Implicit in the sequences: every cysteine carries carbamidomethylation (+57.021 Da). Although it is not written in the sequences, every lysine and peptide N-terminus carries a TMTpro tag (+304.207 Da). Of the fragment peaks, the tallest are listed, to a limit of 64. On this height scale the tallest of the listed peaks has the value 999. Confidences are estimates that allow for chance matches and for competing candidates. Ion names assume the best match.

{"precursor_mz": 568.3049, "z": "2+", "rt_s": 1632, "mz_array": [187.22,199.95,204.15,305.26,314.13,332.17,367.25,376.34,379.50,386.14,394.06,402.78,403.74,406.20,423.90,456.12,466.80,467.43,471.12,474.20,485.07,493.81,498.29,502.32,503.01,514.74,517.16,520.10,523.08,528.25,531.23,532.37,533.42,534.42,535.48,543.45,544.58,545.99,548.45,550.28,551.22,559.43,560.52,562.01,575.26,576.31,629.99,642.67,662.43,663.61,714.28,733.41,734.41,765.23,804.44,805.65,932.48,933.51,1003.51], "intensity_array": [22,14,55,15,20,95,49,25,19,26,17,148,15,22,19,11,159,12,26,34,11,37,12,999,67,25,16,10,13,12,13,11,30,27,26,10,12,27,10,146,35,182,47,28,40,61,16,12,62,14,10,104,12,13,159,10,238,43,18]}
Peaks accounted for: 204.15 [y2+ +AN]; 332.17 [y3+ +Q]; 474.20 [y5+ +AA]; 406.20 [b1+ +T]; 662.43 [b3+ +QQ]; 733.41 [b4+ +A]; 804.44 [b5+ +A]; 932.48 [b6+ +Q]; 314.13 [y3-H2O+]; 386.14 [y4-NH3+]; 559.43 [precursor-H2O++]; 663.61 [b3+ 13C]; 734.41 [b4+ 13C]; 933.51 [b6+ 13C]
Hits:
#1 TQQAAQAN (very strong)
Modifications: only the fixed ones | Chemical formula: C40[13C]7H79N13[15N]2O17 | Precursor error: -0.1 ppm | Matched intensity: 31% | Backbone bonds with an ion: 5 of 7 | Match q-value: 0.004 | Taxon: Homo sapiens | Measured neutral mass: 1134.595 Da | Stretches of unproven order: A7-N8

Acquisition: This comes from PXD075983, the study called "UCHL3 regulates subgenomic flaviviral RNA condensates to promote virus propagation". Biological source: Homo sapiens. The sample: strain: HEK293; material: streptavidin pulldown of cell lysate; extract: biotinylated proteins (BASU proximity labelling, streptavidin enrichment); mixed conditions: ZIKV sfRNA-BoxB or control RNA motif, Zika virus or mock infection. Proteins were cut into peptides with trypsin. Acquisition details: instrument Q Exactive HF, fragmentation CID. Fragment masses are of low resolution, good to about 0.5 m/z.